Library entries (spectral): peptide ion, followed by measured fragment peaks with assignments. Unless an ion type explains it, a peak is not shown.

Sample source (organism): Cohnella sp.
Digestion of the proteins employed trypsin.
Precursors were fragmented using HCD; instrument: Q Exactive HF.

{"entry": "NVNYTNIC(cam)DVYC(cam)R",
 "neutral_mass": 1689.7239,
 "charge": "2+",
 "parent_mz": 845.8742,
 "peaks": [[186.124, 1000, "a2"], [214.119, 845, "b2"], [1200.512, 617, "y9"], [872.343, 603, "y6"], [1477.624, 416, "y11"], [1099.471, 413, "y8"], [328.161, 405, "b3"], [1363.564, 341, "y10"], [597.278, 319, "y4"], [498.211, 299, "y3"], [175.119, 266, "y1"], [985.420, 248, "y7"], [250.119, 224, "int(NY-28)"], [278.113, 182, "int(NY)"], [335.149, 177, "y2"], [136.076, 146, "imm(Y)"], [491.226, 131, "b4"], [712.314, 123, "y5"], [216.097, 91, "int(TN)"], [379.163, 90, "int(NYT)"], [493.210, 80, "y7^2"], [361.150, 69, "int(NYT-18)"]]}
Conf.: almost certain, 99%